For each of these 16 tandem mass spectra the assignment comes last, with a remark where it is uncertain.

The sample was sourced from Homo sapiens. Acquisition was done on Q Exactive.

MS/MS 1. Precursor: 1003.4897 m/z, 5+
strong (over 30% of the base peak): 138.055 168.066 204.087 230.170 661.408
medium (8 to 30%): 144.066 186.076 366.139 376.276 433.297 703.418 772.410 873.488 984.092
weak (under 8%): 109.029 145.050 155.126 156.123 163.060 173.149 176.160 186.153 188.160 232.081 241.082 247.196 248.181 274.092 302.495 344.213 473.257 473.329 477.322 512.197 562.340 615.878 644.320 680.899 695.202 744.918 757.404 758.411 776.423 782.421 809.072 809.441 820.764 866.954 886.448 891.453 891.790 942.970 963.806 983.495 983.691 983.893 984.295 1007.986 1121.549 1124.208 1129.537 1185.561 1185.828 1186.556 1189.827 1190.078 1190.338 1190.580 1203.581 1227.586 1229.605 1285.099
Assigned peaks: 376.276 -> y1 +K(+229.16) | 433.297 -> y2 +G | 562.340 -> y3 +E | 661.408 -> y4 +V | 873.488 -> y6 +PD | 615.878 -> y7(2+) +K(+229.16) | 744.918 -> y9(2+) +EE | 809.441 -> y10(2+) +E | 866.954 -> y11(2+) +D | 344.213 -> b1 +(+229.16)-N | 473.257 -> b2 +E | 644.320 -> b4 +GN | 757.404 -> b5 +L | 886.448 -> b6 +E | 1129.537 -> b8 +NE | 1186.556 -> b9 +G | 772.410 -> b10(2+) +K(+229.16) | 942.970 -> b13(2+) +PED | 1121.549 -> b16(2+) +EVE | 1227.586 -> b18(2+) +PD | 1285.099 -> b19(2+) +D | 983.495 -> prec-98(5+) | 230.170 -> intact tag | 758.411 -> b5 isotope | 983.691 -> prec-98(5+) isotope | 983.893 -> prec-98(5+) 2nd isotope | 984.092 -> prec-98(5+) 3rd isotope
Sequence: (+229.16)-NEGNLENEGK(+229.16)PEDEVEPDDEGK(+229.16)S(+79.97)DEEEK(+229.16)PDVEGK(+229.16) picked at isotope +2 (99%)
Species: Homo sapiens

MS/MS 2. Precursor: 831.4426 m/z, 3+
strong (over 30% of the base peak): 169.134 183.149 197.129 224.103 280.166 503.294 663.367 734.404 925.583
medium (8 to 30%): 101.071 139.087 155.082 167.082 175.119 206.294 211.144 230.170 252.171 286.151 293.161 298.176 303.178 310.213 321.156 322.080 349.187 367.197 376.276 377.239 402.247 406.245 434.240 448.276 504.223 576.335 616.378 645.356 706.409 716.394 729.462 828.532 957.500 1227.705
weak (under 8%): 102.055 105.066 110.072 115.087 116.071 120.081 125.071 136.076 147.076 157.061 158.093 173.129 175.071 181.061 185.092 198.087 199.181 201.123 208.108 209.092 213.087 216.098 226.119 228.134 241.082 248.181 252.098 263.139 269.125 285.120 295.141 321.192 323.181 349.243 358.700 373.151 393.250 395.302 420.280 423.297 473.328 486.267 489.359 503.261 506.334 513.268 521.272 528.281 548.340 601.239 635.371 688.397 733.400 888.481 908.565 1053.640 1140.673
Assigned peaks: 175.119 -> y1 +R | 303.178 -> y2 +Q | 402.247 -> y3 +V | 503.294 -> y4 +T | 616.378 -> y5 +I | 729.462 -> y6 +L | 828.532 -> y7 +V | 925.583 -> y8 +P | 1053.640 -> y9 +Q | 1140.673 -> y10 +S | 1227.705 -> y11 +S | 377.239 -> b1 +(+229.16)-F | 448.276 -> b2 +A | 576.335 -> b3 +Q | 663.367 -> b4 +S | 734.404 -> b5 +A | 888.481 -> b7 +PG | 158.093 -> y1-17 | 286.151 -> y2-17 | 486.267 -> y4-17 | 908.565 -> y8-17 | 645.356 -> b4-18 | 716.394 -> b5-18 | 957.500 -> b8-98 | 349.243 -> a1 | 420.280 -> a2 | 548.340 -> a3 | 635.371 -> a4 | 706.409 -> a5 | 147.076 -> int SS-28 | 155.082 -> int PG | 157.061 -> int SS-18 | 169.134 -> int PV-28 | 173.129 -> int LS-28 | 175.071 -> int SS | 183.149 -> int PL-28 | 197.129 -> int PV | 198.087 -> int QS-18 | 201.123 -> int LS | 211.144 -> int PL | 216.098 -> int QS | 226.119 -> int QP | 228.134 -> int VQ | 280.166 -> int PLS-18 | 298.176 -> int PLS | 310.213 -> int PVL | 322.080 -> int PGS(+79.97) | 423.297 -> int PVLI | 513.268 -> int PLSSQ | 101.071 -> immonium Q | 120.081 -> immonium F | 230.170 -> intact tag
Sequence: (+229.16)-FAQSAPGS(+79.97)PLSSQPVLITVQR (98%)
Species: Homo sapiens

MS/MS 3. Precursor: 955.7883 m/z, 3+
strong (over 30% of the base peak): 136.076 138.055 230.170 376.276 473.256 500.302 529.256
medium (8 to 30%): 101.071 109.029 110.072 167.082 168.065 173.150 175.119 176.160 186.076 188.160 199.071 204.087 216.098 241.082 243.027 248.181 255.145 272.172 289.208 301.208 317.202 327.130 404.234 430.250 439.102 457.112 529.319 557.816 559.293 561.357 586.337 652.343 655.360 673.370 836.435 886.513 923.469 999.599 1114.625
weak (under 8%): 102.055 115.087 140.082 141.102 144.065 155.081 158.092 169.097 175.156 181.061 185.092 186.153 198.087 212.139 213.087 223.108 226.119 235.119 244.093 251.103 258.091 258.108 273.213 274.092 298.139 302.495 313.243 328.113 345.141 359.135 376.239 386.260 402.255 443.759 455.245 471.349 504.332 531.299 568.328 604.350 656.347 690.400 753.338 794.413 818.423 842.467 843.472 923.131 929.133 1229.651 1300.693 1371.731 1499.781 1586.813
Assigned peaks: no assignments
Sequence: no peptide assigned

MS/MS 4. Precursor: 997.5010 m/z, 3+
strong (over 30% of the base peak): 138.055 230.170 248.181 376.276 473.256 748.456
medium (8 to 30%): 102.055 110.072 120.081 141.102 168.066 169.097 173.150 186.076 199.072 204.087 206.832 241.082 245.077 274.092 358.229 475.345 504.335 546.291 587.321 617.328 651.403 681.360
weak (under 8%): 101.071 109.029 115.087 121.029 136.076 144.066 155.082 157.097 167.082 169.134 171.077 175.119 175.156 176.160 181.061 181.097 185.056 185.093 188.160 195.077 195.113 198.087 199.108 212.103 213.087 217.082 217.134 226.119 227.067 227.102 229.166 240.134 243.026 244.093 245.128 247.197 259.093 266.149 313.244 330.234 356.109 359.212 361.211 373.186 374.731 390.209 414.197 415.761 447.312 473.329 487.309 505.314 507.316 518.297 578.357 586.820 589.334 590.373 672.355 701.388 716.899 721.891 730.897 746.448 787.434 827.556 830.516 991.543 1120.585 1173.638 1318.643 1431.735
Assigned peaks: no assignments
Sequence: unassigned

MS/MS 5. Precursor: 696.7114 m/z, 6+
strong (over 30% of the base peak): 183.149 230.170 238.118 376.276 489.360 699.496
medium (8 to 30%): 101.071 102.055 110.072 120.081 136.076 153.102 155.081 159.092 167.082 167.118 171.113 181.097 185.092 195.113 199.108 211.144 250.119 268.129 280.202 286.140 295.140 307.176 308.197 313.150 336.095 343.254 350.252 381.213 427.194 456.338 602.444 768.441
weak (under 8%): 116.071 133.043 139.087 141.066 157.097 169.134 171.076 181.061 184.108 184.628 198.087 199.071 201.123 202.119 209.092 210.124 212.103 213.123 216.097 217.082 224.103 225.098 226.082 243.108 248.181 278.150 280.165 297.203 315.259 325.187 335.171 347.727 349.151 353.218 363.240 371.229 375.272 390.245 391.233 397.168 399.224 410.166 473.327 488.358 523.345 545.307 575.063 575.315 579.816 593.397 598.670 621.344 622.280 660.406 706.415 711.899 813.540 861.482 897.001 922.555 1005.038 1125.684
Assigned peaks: no assignments
Sequence: no confident match

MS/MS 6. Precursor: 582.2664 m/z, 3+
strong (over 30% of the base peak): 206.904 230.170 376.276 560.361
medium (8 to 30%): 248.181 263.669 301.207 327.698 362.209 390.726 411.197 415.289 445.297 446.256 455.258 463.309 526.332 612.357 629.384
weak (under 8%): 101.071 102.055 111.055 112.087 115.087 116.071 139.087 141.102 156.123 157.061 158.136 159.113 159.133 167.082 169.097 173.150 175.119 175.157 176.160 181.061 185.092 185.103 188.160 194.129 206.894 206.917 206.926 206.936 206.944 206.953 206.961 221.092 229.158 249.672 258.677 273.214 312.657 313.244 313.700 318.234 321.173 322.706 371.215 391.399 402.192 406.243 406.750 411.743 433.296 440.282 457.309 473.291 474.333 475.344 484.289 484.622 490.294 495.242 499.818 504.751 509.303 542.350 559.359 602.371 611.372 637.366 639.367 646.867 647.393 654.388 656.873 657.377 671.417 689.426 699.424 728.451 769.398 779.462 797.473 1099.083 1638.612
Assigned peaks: 376.276 -> y1 +K(+229.16) | 463.309 -> y2 +S | 560.361 -> y3 +P | 301.207 -> b1 +(+229.16)-A | 457.309 -> b2 +R | 229.158 -> b2(2+) | 312.657 -> b3(2+) +S(+79.97) | 445.297 -> y2-18 | 542.350 -> y3-18 | 629.384 -> y4-98 | 728.451 -> y5-98 | 440.282 -> b2-17 | 526.332 -> b3-98 | 263.669 -> b3-98(2+) | 654.388 -> b4-98 | 327.698 -> b4-98(2+) | 411.197 -> b5-98(2+) | 273.214 -> a1 | 167.082 -> int PS-18 | 185.092 -> int PS | 101.071 -> immonium Q | 112.087 -> immonium R-17 | 230.170 -> intact tag
Sequence: (+229.16)-ARS(+79.97)QS(+79.97)VS(+79.97)PSK(+229.16) (99%)
Species: Homo sapiens

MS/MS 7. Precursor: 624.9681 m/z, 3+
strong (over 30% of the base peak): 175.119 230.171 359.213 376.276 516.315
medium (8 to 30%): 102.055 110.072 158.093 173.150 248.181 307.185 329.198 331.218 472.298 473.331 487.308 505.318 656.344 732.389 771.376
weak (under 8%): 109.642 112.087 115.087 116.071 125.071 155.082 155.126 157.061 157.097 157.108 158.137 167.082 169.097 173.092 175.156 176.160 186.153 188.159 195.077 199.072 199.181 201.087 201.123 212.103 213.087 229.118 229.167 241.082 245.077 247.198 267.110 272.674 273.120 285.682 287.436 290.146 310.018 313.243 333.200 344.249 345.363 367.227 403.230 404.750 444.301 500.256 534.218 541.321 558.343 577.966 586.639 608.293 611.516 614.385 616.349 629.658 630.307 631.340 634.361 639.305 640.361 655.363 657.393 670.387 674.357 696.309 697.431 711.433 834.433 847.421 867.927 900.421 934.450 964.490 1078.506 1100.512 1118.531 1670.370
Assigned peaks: 175.119 -> y1 +R | 290.146 -> y2 +D | 403.230 -> y3 +L | 516.315 -> y4 +L | 631.340 -> y5 +D | 732.389 -> y6 +T | 847.421 -> y7 +D | 934.450 -> y8 +S | 1118.531 -> y10 +PS | 157.108 -> y1-18 | 158.093 -> y1-17 | 273.120 -> y2-17 | 1100.512 -> y10-18 | 285.682 -> b3-18(2+) | 657.393 -> b4-98 | 329.198 -> b4-98(2+) | 630.307 -> b10-98(2+) | 112.087 -> immonium R-17 | 230.171 -> intact tag
Sequence: (+229.16)-RTTS(+79.97)PSSDTDLLDR (60%); alternatively (+229.16)-RTT(+79.97)SPSSDTDLLDR (35%)
Species: Homo sapiens

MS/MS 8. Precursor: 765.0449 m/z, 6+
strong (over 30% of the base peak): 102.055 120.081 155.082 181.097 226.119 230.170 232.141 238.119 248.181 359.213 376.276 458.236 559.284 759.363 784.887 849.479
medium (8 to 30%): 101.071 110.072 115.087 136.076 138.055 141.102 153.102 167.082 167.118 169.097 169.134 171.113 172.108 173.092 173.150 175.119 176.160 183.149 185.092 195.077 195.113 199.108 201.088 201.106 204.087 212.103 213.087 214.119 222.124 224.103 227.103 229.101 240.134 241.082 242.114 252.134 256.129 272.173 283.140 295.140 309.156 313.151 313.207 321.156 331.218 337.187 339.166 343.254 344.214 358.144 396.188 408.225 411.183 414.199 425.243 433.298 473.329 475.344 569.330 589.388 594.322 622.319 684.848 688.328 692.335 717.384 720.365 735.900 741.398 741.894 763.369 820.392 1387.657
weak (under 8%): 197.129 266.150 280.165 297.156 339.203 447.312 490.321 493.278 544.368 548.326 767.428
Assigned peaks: no assignments
Sequence: none found

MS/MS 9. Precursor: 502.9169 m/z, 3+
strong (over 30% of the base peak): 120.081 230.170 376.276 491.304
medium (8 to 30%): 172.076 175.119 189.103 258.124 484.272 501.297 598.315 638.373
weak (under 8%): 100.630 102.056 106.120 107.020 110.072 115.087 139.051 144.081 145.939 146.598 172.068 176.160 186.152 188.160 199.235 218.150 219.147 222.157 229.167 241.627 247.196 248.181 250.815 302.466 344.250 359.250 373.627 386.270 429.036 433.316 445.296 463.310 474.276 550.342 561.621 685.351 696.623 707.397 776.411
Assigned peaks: 376.276 -> y1 +K(+229.16) | 491.304 -> y2 +D | 638.373 -> y3 +F | 386.270 -> b1 +(+229.16)-R | 501.297 -> b2 +D | 359.250 -> y1-17 | 474.276 -> y2-17 | 707.397 -> y4-98 | 484.272 -> b2-17 | 598.315 -> b3-17 | 685.351 -> b4-17 | 120.081 -> immonium F | 230.170 -> intact tag
Sequence: (+229.16)-RDNSS(+79.97)FDK(+229.16) (70%); alternatively (+229.16)-RDNS(+79.97)SFDK(+229.16) (25%)
Species: Homo sapiens

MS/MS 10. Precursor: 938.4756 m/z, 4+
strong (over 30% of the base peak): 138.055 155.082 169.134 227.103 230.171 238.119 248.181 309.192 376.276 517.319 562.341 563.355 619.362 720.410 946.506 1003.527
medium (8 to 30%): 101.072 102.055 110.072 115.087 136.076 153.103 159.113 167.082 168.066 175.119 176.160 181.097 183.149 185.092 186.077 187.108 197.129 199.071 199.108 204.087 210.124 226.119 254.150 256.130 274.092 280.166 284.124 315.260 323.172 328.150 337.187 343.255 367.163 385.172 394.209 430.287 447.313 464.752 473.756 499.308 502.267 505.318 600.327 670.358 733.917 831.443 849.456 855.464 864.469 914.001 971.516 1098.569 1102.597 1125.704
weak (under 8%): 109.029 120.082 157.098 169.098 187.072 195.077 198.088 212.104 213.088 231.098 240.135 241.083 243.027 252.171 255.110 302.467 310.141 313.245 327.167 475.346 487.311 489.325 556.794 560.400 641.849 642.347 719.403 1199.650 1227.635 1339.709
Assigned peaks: no assignments
Sequence: none found

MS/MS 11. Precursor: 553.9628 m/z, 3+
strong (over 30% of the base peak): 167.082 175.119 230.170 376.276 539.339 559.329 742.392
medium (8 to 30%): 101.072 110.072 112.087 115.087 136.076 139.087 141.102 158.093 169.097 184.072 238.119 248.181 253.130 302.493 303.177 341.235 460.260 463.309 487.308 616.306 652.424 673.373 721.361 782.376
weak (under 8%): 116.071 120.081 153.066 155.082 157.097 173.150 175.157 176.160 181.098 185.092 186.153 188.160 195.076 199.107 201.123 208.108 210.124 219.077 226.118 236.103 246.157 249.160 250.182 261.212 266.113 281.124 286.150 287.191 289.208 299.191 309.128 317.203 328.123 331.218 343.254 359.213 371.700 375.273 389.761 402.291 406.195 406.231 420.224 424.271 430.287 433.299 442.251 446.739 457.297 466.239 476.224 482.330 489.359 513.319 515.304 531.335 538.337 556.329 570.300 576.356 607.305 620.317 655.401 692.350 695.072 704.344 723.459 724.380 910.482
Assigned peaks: 376.276 -> y1 +K(+229.16) | 539.339 -> y2 +Y | 652.424 -> y3 +I | 723.459 -> y4 +A | 359.213 -> b1 +(+229.16)-E | 460.260 -> b2 +T | 559.329 -> b3 +V | 673.373 -> b4 +N | 442.251 -> b2-18 | 742.392 -> b5-98 | 910.482 -> b7-98 | 331.218 -> a1 | 531.335 -> a3 | 136.076 -> immonium Y | 230.170 -> intact tag
Sequence: (+229.16)-ETVNS(+79.97)PAIYK(+229.16) (99%)
Species: Homo sapiens

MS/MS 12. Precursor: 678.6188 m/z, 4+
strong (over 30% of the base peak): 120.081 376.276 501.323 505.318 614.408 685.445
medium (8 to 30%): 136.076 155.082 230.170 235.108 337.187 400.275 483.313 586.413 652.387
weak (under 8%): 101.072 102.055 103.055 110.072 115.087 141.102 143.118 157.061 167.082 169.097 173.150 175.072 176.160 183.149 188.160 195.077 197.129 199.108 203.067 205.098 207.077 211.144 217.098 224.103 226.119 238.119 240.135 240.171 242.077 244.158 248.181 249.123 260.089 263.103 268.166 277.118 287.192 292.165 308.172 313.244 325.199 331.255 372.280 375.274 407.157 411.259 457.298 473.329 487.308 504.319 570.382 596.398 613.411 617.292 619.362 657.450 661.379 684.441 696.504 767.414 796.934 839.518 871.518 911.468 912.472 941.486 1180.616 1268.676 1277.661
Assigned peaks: 376.276 -> y1 +K(+229.16) | 505.318 -> y2 +E | 652.387 -> y3 +F | 767.414 -> y4 +D | 911.468 -> y6 +GS | 1268.676 -> y9 +PLF | 796.934 -> y12(2+) +PAR | 287.192 -> b1 +(+229.16)-G | 400.275 -> b2 +L | 501.323 -> b3 +T | 614.408 -> b4 +L | 685.445 -> b5 +A | 839.518 -> b7 +PG | 487.308 -> y2-18 | 244.158 -> y2-18(2+) | 483.313 -> b3-18 | 596.398 -> b4-18 | 372.280 -> a2 | 473.329 -> a3 | 586.413 -> a4 | 657.450 -> a5 | 141.102 -> int AP-28 | 155.082 -> int PG | 169.097 -> int AP | 175.072 -> int SD-28 | 183.149 -> int PL-28 | 203.067 -> int SD | 205.098 -> int FG | 211.144 -> int PL | 226.119 -> int APG | 235.108 -> int DF-28 | 242.077 -> int GSD-18 | 249.123 -> int FE-28 | 260.089 -> int GSD | 263.103 -> int DF | 268.166 -> int PGL | 277.118 -> int FE | 325.199 -> int PAR | 407.157 -> int FGSD | 617.292 -> int PLFGSD | 102.055 -> immonium E | 120.081 -> immonium F | 230.170 -> intact tag | 912.472 -> y6 isotope
Sequence: (+229.16)-GLTLAPGLS(+79.97)PARPLFGSDFEK(+229.16) (99%)
Species: Homo sapiens

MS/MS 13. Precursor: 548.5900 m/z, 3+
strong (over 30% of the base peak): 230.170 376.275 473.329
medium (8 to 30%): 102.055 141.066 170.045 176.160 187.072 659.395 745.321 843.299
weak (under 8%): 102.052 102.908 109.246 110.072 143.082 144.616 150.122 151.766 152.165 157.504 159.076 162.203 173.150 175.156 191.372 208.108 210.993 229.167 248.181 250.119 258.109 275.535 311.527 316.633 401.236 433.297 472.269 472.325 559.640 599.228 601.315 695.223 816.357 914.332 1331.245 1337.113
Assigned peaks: 376.275 -> y1 +K(+229.16) | 473.329 -> y2 +P | 659.395 -> y4 +GE | 401.236 -> y6(2+) +AA | 599.228 -> b3 +(+229.16)-SS(+79.97)D | 843.299 -> b5 +ED | 914.332 -> b6 +A | 745.321 -> b5-98 | 816.357 -> b6-98 | 143.082 -> int AA | 159.076 -> int DA-28 | 187.072 -> int DA | 258.109 -> int DAA | 102.055 -> immonium E | 230.170 -> intact tag
Sequence: (+229.16)-SS(+79.97)DEDAAGEPK(+229.16) (70%); alternatively (+229.16)-S(+79.97)SDEDAAGEPK(+229.16) (30%)
Species: Homo sapiens

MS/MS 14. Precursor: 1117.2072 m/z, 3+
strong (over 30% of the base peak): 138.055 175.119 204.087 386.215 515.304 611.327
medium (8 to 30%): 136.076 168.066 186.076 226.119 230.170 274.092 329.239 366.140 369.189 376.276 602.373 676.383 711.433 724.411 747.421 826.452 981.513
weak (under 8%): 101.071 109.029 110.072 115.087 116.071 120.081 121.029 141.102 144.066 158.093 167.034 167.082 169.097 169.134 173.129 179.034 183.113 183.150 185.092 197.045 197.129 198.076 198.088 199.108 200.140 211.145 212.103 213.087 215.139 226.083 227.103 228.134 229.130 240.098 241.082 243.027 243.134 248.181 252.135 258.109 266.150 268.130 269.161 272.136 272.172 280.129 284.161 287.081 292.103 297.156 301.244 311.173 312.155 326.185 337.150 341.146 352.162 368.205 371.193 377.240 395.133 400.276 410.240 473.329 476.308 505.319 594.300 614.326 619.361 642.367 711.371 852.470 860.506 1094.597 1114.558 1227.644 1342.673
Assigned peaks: no assignments
Sequence: unassigned

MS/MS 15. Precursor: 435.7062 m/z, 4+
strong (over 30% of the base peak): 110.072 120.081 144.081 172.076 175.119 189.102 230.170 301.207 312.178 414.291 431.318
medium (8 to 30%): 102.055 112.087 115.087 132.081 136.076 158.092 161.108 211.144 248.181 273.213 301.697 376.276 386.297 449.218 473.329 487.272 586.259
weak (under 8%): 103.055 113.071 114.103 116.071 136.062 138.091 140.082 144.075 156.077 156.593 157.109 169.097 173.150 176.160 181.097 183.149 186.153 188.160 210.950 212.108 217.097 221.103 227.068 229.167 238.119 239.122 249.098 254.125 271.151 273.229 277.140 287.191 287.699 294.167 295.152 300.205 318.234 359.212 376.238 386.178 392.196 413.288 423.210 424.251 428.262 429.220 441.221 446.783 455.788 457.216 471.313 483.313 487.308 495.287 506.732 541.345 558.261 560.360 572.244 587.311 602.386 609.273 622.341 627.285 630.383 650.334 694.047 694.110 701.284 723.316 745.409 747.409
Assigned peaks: 175.119 -> y1 +R | 312.178 -> y2 +H | 156.593 -> y2(2+) | 441.221 -> y3 +E | 627.285 -> y5 +GE | 392.196 -> y6(2+) +R | 449.218 -> y7(2+) +N | 506.732 -> y8(2+) +D | 301.207 -> b1 +(+229.16)-A | 414.291 -> b2 +L | 157.109 -> y1-18 | 158.092 -> y1-17 | 294.167 -> y2-18 | 295.152 -> y2-17 | 423.210 -> y3-18 | 212.108 -> y3-18(2+) | 609.273 -> y5-18 | 483.313 -> b3-98 | 630.383 -> b4-98 | 745.409 -> b5-98 | 273.213 -> a1 | 386.297 -> a2 | 271.151 -> int NR | 386.178 -> int DNR | 457.216 -> int NRGE | 102.055 -> immonium E | 110.072 -> immonium H | 112.087 -> immonium R-17 | 120.081 -> immonium F | 230.170 -> intact tag
Sequence: (+229.16)-ALS(+79.97)FDNRGEEHR (99%)
Species: Homo sapiens

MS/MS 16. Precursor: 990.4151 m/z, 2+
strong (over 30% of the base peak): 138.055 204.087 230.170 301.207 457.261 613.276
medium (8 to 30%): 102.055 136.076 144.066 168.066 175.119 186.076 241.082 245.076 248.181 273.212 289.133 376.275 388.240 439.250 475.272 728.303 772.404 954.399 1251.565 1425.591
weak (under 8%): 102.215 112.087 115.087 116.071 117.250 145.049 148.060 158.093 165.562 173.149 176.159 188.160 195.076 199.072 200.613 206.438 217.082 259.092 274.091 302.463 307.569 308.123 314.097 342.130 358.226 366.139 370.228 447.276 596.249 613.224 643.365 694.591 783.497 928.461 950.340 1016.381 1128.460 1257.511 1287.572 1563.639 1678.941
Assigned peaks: 175.119 -> y1 +R | 613.276 -> y5 | 728.303 -> y6 +D | 954.399 -> y8 +PE | 301.207 -> b1 +(+229.16)-A | 388.240 -> b2 +S | 475.272 -> b3 +S | 643.365 -> b5 +PA | 772.404 -> b6 +E | 158.093 -> y1-17 | 289.133 -> y2-17 | 596.249 -> y5-17 | 370.228 -> b2-18 | 457.261 -> b3-18 | 928.461 -> b8-98 | 273.212 -> a1 | 447.276 -> a3 | 199.072 -> int ES-18 | 217.082 -> int ES | 245.076 -> int ED | 308.123 -> int SGY | 342.130 -> int PED | 102.055 -> immonium E | 112.087 -> immonium R-17 | 136.076 -> immonium Y | 230.170 -> intact tag
Sequence: (+229.16)-ASSPAESS(+79.97)PEDSGYMR (55%); alternatively (+229.16)-ASSPAES(+79.97)SPEDSGYMR (25%); alternatively (+229.16)-ASS(+79.97)PAESSPEDSGYMR (15%)
Species: Homo sapiens